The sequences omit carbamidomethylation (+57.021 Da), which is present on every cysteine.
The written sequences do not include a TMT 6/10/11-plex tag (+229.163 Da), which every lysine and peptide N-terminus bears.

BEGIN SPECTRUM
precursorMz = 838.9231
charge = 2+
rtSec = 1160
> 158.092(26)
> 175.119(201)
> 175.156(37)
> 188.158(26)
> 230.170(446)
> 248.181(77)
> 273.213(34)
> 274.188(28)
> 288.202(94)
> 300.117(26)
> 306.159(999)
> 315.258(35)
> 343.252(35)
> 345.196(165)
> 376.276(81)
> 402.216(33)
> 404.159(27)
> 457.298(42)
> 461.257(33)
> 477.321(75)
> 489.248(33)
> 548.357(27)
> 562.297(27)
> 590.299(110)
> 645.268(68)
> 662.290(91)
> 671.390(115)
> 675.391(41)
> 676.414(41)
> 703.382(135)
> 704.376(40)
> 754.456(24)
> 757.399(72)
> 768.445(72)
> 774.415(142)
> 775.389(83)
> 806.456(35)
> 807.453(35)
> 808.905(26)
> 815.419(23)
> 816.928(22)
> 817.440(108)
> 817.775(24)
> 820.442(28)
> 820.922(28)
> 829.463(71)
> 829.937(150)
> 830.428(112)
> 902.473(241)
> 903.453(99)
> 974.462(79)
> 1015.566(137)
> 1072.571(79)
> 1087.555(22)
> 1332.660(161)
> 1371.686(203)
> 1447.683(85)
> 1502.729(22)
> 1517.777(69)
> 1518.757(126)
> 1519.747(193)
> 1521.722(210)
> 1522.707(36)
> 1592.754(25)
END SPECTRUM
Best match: DGSTLAQLGPSDMR (0.99)
Chemical formula: C66[13C]4H118N19[15N]O25S | Matched intensity: 58% | Protein match: 1-deoxy-D-xylulose 5-phosphate reductoisomerase (dxr, A0A3T1CI26) | Protein positions: 250-263 | Taxon: Qipengyuania flava | Stretches of unproven order: P10-D12
Assigned peaks:
306.159 → y2
230.170 → whole tag
902.473 → b7
1371.686 → b12
175.119 → y1
345.196 → b1
1332.660 → y13
774.415 → b6
1015.566 → b8
703.382 → b5
590.299 → b4
662.290 → y6
1072.571 → b9
974.462 → y9
645.268 → y6-NH3
489.248 → b3
402.216 → b2
461.257 → a3
404.159 → y3-NH3
562.297 → a4
158.092 → y1-NH3
300.117 → internal PSD
1087.555 → y10
1502.729 → b13

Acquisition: The analysed material came from Qipengyuania flava. The sample: strain: 21-3; genome: CP032228; material: cells; genotype: wild type; medium: 2216E marine broth in artificial seawater. Protease: trypsin. Spectra from Q Exactive Plus, fragmentation method HCD.